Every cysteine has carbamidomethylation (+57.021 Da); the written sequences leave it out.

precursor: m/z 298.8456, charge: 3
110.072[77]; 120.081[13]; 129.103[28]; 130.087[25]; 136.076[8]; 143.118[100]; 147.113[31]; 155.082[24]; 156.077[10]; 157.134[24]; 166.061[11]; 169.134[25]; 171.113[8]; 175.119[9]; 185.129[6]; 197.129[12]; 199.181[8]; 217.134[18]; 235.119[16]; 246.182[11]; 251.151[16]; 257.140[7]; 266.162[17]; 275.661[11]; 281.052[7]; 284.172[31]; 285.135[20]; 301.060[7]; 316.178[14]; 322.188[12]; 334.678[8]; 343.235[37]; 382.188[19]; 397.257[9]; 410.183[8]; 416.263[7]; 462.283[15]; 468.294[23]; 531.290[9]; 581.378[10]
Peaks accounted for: 147.113 -> y1 | 246.182 -> y2 | 343.235 -> y3 | 171.113 -> b2 | 129.103 -> y1-H2O | 130.087 -> y1-NH3 | 462.283 -> y4-H2O | 143.118 -> a2 | 169.134 -> int(PV-CO) | 197.129 -> int(PV) | 235.119 -> int(HP) | 257.140 -> int(FH-CO) | 285.135 -> int(FH) | 382.188 -> int(PFH) | 110.072 -> Imm-H | 120.081 -> Imm-F
Ranked matches: {"GIPFHPVK": "high, 99%"}
Chemical formula: C44H67N11O9 | Theoretical neutral mass: 893.5123 Da | Explained intensity: 59% | Bonds covered: 4 of 7 | Source protein: tRNA (uracil-5-)-methyltransferase homolog A (Trmt2a, G3HEQ2) | Protein positions: 561-568

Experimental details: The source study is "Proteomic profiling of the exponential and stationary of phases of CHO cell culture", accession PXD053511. Sample organism: Cricetulus griseus. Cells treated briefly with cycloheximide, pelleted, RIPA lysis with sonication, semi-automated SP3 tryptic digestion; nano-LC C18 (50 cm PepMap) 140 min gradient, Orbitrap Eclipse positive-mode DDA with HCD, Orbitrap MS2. Conditions of this sample: strain: CHO-K1GS (non-antibody producing); material: cell pellet; medium: CD FortiCHO with 4 mM L-glutamine; treatment: cycloheximide before harvest; dose: 100 µg/ml for 5 min; time: 96 h (exponential phase). The digesting enzyme was trypsin. Mass spectrometer Orbitrap Eclipse, fragmentation HCD.